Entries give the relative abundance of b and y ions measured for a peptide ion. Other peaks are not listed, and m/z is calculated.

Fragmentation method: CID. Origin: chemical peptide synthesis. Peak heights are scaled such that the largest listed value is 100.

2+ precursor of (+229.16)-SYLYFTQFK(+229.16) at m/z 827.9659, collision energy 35
317.202 [25] b1
376.276 [33] y1
450.263 [2] y5++
480.266 [65] b2
523.344 [50] y2
593.350 [89] b3
651.403 [31] y3
752.450 [78] y4
756.413 [85] b4
899.519 [90] y5
903.481 [48] b5
1004.529 [29] b6
1062.582 [100] y6
1132.588 [27] b7
1175.666 [37] y7
1279.656 [17] b8
1338.729 [23] y8

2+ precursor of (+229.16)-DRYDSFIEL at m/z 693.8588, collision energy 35
345.197 [6] b1
390.198 [25] b4++
433.714 [4] b5++
501.298 [2] b2
507.248 [12] b6++
521.297 [2] y4
521.764 [6] y8++
563.790 [37] b7++
608.329 [2] y5
628.311 [100] b8++
664.362 [6] b3
779.389 [10] b4
1013.489 [8] b6
1042.520 [6] y8
1126.573 [10] b7
1255.616 [2] b8

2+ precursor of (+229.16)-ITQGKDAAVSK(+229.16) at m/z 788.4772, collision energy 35
376.276 [67] y1
444.302 [5] b2
463.308 [43] y2
557.327 [5] b9++
562.376 [57] y3
566.830 [10] y9++
572.361 [5] b3
600.843 [5] b10++
617.354 [48] y10++
633.413 [29] y4
704.450 [100] y5
757.477 [67] b5
819.477 [14] y6
872.504 [95] b6
943.541 [14] b7
1004.594 [5] y8
1014.578 [38] b8
1113.646 [43] b9
1200.679 [19] b10
1233.700 [14] y10

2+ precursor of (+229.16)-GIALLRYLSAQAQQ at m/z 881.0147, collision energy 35
287.192 [3] b1
346.172 [2] y3
400.276 [5] b2
471.313 [7] b3
474.231 [2] y4
545.268 [1] y5
565.368 [4] b8++
584.397 [13] b4
608.884 [2] b9++
632.300 [2] y6
644.403 [1] b10++
645.862 [1] y11++
681.380 [1] y12++
697.481 [6] b5
708.432 [31] b11++
737.922 [2] y13++
743.951 [29] b12++
745.384 [7] y7
807.980 [100] b13++
853.582 [29] b6
908.447 [1] y8
1016.645 [3] b7
1064.548 [7] y9
1129.729 [12] b8
1177.632 [4] y10
1216.761 [5] b9
1287.799 [7] b10
1290.716 [4] y11
1361.754 [5] y12
1415.857 [7] b11
1474.838 [2] y13
1486.894 [8] b12
1614.953 [1] b13

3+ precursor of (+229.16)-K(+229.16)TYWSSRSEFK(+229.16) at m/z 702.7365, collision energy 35
376.276 [33] y1
426.273 [10] b3++
448.264 [5] y5++
491.780 [10] y6++
519.313 [19] b4++
523.344 [71] y2
535.296 [10] y7++
562.829 [14] b5++
587.428 [14] b1
606.345 [10] b6++
628.335 [14] y8++
652.387 [24] y3
684.395 [71] b7++
688.476 [67] b2
709.867 [10] y9++
727.911 [10] b8++
739.419 [48] y4
760.391 [33] y10++
792.433 [100] b9++
851.539 [10] b3
865.967 [24] b10++
1037.618 [5] b4
1124.651 [5] b5

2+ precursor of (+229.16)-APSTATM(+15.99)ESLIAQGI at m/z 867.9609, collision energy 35
301.207 [7] b1
388.219 [7] y4
398.260 [100] b2
485.292 [4] b3
501.303 [2] y5
657.377 [4] b5
701.419 [4] y7
830.462 [2] y8
1034.503 [2] b8
1234.619 [9] b10
1347.703 [16] b11
1418.740 [7] b12
1434.714 [2] y14

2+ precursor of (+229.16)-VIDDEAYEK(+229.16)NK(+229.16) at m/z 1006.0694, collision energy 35
376.276 [29] y1
442.323 [16] b2
490.319 [10] y2
557.350 [52] b3
670.385 [90] y7++
672.377 [100] b4
727.898 [71] y8++
785.412 [10] y9++
801.419 [29] b5
818.435 [35] b10++
841.954 [29] y10++
847.577 [42] y3
872.456 [19] b6
976.619 [35] y4
1035.520 [19] b7
1164.562 [35] b8
1210.720 [32] y6
1339.762 [81] y7
1454.789 [42] y8
1521.820 [23] b9
1569.816 [19] y9
1682.900 [23] y10

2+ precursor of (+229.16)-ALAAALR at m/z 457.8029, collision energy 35
175.119 [32] y1
288.203 [3] y2
301.207 [14] b1
359.240 [4] y3
414.291 [14] b2
430.277 [28] y4
485.328 [15] b3
501.314 [13] y5
556.366 [36] b4
614.398 [22] y6
627.403 [100] b5
740.487 [42] b6

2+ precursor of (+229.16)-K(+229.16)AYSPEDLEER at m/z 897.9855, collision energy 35
304.162 [21] y2
433.204 [2] y3
546.288 [75] y4
567.832 [3] b6++
587.428 [30] b1
625.345 [40] b7++
658.465 [15] b2
661.315 [19] y5
681.887 [9] b8++
746.408 [16] b9++
790.358 [2] y6
810.930 [18] b10++
821.529 [24] b3
887.411 [8] y7
908.561 [14] b4
974.443 [17] y8
1134.656 [19] b6
1137.506 [16] y9
1208.543 [28] y10
1249.683 [100] b7
1362.767 [5] b8
1491.810 [27] b9
1620.852 [19] b10

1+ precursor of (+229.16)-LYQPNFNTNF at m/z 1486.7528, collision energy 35
506.318 [20] b2
634.376 [100] b3
642.288 [1] y5
731.429 [2] b4
845.472 [25] b5
853.384 [46] y7
981.442 [7] y8
992.540 [44] b6
1106.583 [58] b7
1144.506 [8] y9
1207.631 [36] b8
1321.674 [73] b9

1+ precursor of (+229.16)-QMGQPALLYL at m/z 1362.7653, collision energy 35
489.269 [9] b2
546.291 [13] b3
674.349 [100] b4
689.423 [3] y6
771.402 [5] b5
842.439 [37] b6
874.503 [2] y8
955.523 [63] b7
1005.544 [1] y9
1068.607 [57] b8
1231.671 [19] b9

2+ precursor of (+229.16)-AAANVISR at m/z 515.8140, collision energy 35
175.119 [23] y1
262.151 [5] y2
301.207 [23] b1
372.244 [15] b2
375.235 [4] y3
443.282 [12] b3
474.303 [5] y4
557.324 [60] b4
588.346 [9] y5
656.393 [100] b5
659.383 [18] y6
730.421 [46] y7
769.477 [58] b6
856.509 [32] b7

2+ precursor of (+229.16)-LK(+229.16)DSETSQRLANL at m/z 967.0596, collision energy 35
343.254 [2] b1
516.278 [1] y9++
586.367 [3] y5
610.350 [2] b7++
674.380 [4] b8++
700.512 [10] b2
714.426 [3] y6
752.430 [14] b9++
795.936 [8] y12++
801.458 [5] y7
808.972 [7] b10++
815.539 [100] b3
844.491 [14] b11++
901.512 [85] b12++
902.505 [55] y8
1031.548 [18] y9
1118.580 [88] y10
1132.661 [3] b6
1219.693 [2] b7
1233.607 [10] y11
1347.752 [3] b8
1590.865 [5] y12

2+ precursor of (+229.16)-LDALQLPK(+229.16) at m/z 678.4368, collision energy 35
343.254 [8] b1
376.276 [28] y1
458.281 [52] b2
473.328 [100] y2
529.318 [21] b3
586.413 [21] y3
642.402 [28] b4
714.471 [13] y4
770.461 [52] b5
827.555 [13] y5
883.545 [55] b6
898.592 [36] y6
980.598 [2] b7
1013.619 [15] y7